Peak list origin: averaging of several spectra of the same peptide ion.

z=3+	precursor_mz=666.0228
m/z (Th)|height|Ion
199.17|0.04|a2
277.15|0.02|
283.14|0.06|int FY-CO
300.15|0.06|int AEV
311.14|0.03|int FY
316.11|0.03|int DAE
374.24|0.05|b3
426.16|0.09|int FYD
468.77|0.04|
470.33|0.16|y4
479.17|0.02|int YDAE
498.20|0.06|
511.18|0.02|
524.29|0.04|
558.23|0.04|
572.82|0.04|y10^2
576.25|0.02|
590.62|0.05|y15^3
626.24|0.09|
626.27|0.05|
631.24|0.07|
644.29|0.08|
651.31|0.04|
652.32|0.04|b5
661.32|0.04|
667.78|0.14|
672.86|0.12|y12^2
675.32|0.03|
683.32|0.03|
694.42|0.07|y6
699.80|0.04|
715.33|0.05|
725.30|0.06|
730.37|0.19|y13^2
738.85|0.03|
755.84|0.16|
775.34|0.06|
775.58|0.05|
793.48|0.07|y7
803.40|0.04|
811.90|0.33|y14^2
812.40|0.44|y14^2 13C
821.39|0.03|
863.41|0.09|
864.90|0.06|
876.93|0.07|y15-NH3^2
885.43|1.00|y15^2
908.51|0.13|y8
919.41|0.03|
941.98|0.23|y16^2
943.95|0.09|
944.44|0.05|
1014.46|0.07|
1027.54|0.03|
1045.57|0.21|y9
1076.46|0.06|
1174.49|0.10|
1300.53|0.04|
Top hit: IIFYDAEVHDVSHPLLK (confidence 99%)
Mods: none | Theoretical neutral mass: 1995.0466 Da | Share of listed intensity explained: 65% | Bonds covered: 11 of 16 | Residues the ladder does not order: A6-E7, S12-H13, P14-K17

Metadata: Origin (species): Zea mays. Spectra were acquired by CID fragmentation.